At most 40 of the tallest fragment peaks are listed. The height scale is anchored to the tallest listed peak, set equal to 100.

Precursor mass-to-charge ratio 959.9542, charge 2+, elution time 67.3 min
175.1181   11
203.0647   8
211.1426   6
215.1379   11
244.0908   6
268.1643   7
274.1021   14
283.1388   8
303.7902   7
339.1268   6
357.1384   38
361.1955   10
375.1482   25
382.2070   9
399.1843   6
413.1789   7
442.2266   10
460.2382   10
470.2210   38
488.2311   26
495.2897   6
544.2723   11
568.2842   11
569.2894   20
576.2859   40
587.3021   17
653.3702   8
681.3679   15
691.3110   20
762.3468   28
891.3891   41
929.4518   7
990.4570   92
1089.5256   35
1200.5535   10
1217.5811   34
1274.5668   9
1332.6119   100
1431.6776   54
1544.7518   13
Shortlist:
* SDATLVDQVVEADSQWR (99%)
Modifications: none
Chemical formula: C81H127N23O31
Precursor error: -6.8 ppm
Intensity explained: 86%
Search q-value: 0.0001
From protein: serine--tRNA ligase (LOC116300296, A0A6P8IA72)
Specificity: one end was not made by the enzyme
Labelled peaks:
175.1181  y1
361.1955  y2
576.2859  y4
691.3110  y5
762.3468  y6
891.3891  y7
990.4570  y8
1089.5256  y9
1217.5811  y10
1332.6119  y11
1431.6776  y12
1544.7518  y13
203.0647  b2
274.1021  b3
375.1482  b4
488.2311  b5
587.3021  b6
929.4518  b9
1200.5535  y10-NH3
357.1384  b4-H2O
470.2210  b5-H2O
569.2894  b6-H2O
460.2382  a5
215.1379  int. TL
244.0908  int. DQ
442.2266  int. VDQV

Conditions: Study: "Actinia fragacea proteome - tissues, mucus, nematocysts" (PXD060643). Sample species: Actinia fragacea. Experimental condition: extract: SDT buffer protein extract, trypsin digest. Protein digestion was performed with trypsin. Acquired on Q Exactive HF with HCD.